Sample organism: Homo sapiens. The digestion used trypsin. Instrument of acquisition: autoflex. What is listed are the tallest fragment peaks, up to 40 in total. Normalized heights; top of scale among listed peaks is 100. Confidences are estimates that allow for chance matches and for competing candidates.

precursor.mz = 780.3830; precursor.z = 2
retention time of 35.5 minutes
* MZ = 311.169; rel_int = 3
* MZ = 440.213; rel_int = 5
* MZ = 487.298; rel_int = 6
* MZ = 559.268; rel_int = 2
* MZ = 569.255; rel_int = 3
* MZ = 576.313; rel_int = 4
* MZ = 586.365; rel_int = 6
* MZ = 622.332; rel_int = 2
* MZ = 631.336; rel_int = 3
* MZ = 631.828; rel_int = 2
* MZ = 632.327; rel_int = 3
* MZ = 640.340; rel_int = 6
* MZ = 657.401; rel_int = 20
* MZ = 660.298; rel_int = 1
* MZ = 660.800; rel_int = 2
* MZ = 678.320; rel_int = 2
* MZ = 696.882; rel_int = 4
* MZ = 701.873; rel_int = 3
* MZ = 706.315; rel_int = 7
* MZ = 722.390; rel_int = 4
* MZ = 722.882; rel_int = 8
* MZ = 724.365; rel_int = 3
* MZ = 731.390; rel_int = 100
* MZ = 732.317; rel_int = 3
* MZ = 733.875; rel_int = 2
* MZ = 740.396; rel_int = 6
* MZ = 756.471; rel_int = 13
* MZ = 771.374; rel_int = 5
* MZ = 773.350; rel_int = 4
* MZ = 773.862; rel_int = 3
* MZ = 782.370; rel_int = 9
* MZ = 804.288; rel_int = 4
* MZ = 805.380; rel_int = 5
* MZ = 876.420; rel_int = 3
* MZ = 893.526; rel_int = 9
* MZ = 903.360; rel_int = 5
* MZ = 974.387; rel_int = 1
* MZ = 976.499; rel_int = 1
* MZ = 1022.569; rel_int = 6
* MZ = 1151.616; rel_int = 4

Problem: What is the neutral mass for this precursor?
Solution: Computed: 1558.751 Da. Method: (m/z − 1.00728) × 2.

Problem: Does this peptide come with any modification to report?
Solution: Yes, the peptide has phosphorylation on S1.

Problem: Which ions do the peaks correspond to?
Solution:
y4 487.298
y5 +V 586.365
y6 +A 657.401
y7 +V 756.471
y8 +H 893.526
y9 +E 1022.569
y10 +E 1151.616
y10²⁺ 576.313
y11²⁺ +Q 640.340
y12²⁺ +L 696.882
b6 804.288
b7 +V 903.360
b8 +A 974.387
y11-H2O²⁺ 631.336
y11-NH3²⁺ 631.828
b3-H3PO4 311.169
b4-H3PO4 440.213
b5-H3PO4 569.255
b6-H3PO4 706.315
b7-H3PO4 805.380
b8-H3PO4 876.420
precursor-H3PO4²⁺ 731.390
precursor-H2O²⁺ 771.374
y11-NH3²⁺ iso1 632.327

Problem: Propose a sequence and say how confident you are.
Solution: S(ph)LQEEHVAVAQLR (0.99)

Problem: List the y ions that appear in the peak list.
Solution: y4, y5, y6, y7, y8, y9, y10, y11 and y12.